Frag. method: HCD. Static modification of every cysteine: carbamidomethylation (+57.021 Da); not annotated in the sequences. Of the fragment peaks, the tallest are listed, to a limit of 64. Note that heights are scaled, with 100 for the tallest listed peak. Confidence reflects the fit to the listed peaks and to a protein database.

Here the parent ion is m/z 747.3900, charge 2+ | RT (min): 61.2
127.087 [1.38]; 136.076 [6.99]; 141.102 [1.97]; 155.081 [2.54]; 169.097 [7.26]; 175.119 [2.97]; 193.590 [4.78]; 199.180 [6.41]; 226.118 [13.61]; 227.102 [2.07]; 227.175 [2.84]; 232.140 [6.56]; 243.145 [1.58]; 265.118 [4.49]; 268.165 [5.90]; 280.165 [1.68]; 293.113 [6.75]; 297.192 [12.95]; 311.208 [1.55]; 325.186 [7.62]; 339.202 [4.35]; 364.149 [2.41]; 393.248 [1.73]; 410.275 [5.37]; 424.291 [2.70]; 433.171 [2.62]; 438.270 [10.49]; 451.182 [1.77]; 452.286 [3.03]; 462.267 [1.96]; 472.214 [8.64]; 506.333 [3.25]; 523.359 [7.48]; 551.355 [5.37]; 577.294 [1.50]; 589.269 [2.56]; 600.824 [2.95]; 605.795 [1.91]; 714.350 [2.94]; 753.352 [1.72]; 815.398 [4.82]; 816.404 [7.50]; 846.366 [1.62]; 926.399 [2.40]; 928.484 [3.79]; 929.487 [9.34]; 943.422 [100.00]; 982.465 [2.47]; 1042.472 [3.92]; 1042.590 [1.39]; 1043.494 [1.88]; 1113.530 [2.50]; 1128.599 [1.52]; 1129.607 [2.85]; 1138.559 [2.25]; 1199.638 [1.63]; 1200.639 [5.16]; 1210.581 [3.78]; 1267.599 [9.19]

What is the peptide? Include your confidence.
LLGPAVPQENQDGR 99%

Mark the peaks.
175.119 (y1) | 232.140 (y2) | 589.269 (y5) | 846.366 (y7) | 943.422 (y8) | 472.214 (y8 2+) | 1113.530 (y10) | 1210.581 (y11) | 605.795 (y11 2+) | 1267.599 (y12) | 227.175 (b2) | 452.286 (b5) | 551.355 (b6) | 926.399 (y8-NH3) | 1129.607 (b11-H2O) | 199.180 (a2) | 424.291 (a5) | 523.359 (a6) | 127.087 (int. GP-CO) | 141.102 (int. PA-CO) | 155.081 (int. GP) | 169.097 (int. PA) | 226.118 (int. PQ) | 268.165 (int. LGP) | 325.186 (int. VPQ) | 339.202 (int. LGPA)

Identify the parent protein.
Zinc-alpha-2-glycoprotein (AZGP1, P25311), residues 14 to 27.